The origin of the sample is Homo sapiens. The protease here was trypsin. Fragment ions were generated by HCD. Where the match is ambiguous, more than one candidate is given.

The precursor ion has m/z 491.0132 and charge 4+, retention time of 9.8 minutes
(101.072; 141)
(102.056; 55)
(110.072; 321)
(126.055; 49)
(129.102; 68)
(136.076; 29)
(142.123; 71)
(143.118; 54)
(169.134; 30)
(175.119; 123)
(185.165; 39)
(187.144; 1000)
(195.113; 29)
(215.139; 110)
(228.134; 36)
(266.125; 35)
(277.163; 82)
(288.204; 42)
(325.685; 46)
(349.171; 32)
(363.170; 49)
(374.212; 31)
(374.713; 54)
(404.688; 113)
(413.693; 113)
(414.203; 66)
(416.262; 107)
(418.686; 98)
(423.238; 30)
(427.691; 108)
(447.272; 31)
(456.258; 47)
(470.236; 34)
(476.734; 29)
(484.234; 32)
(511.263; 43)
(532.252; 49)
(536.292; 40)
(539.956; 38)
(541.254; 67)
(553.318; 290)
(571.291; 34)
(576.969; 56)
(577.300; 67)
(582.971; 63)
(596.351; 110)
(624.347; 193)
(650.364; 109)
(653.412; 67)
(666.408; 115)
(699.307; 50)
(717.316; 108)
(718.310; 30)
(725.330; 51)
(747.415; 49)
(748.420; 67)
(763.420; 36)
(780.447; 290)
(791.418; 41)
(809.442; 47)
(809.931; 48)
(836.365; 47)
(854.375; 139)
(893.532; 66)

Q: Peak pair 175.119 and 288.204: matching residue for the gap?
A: The spacing comes out at 113.085. That corresponds to leucine or isoleucine (L/I), residue mass 113.084.

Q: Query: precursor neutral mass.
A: That works out to 1960.024 Da: (m/z − 1.00728) × 4.

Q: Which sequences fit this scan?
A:
1. TIEGSGRTEHINIHQLR 99%

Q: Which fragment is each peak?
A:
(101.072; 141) [imm. Q]
(102.056; 55) [imm. E]
(110.072; 321) [imm. H]
(126.055; 49) [unknown]
(129.102; 68) [unknown]
(136.076; 29) [unknown]
(142.123; 71) [unknown]
(143.118; 54) [unknown]
(169.134; 30) [unknown]
(175.119; 123) [y1]
(185.165; 39) [unknown]
(187.144; 1000) [a2]
(195.113; 29) [unknown]
(215.139; 110) [b2]
(228.134; 36) [internal IN]
(266.125; 35) [internal HQ]
(277.163; 82) [y4++]
(288.204; 42) [y2]
(325.685; 46) [unknown]
(349.171; 32) [unknown]
(363.170; 49) [unknown]
(374.212; 31) [unknown]
(374.713; 54) [unknown]
(404.688; 113) [unknown]
(413.693; 113) [unknown]
(414.203; 66) [unknown]
(416.262; 107) [y3]
(418.686; 98) [unknown]
(423.238; 30) [unknown]
(427.691; 108) [unknown]
(447.272; 31) [y7++]
(456.258; 47) [unknown]
(470.236; 34) [unknown]
(476.734; 29) [unknown]
(484.234; 32) [unknown]
(511.263; 43) [unknown]
(532.252; 49) [unknown]
(536.292; 40) [y4-NH3]
(539.956; 38) [y14+++]
(541.254; 67) [unknown]
(553.318; 290) [y4]
(571.291; 34) [unknown]
(576.969; 56) [unknown]
(577.300; 67) [unknown]
(582.971; 63) [y15+++]
(596.351; 110) [unknown]
(624.347; 193) [unknown]
(650.364; 109) [unknown]
(653.412; 67) [unknown]
(666.408; 115) [y5]
(699.307; 50) [unknown]
(717.316; 108) [unknown]
(718.310; 30) [unknown]
(725.330; 51) [unknown]
(747.415; 49) [unknown]
(748.420; 67) [unknown]
(763.420; 36) [y6-NH3]
(780.447; 290) [y6]
(791.418; 41) [unknown]
(809.442; 47) [y14++]
(809.931; 48) [unknown]
(836.365; 47) [unknown]
(854.375; 139) [unknown]
(893.532; 66) [y7]

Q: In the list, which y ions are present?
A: y1, y2, y3, y4, y5, y6, y7, y14 and y15.

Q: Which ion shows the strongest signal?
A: mz=187.144; ion=a2; description=the first 2 residues (TI), charge 1+, minus CO

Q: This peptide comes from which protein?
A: Hematopoietic lineage cell-specific protein (HCLS1, P14317), residues 42 to 58.

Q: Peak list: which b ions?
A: b2.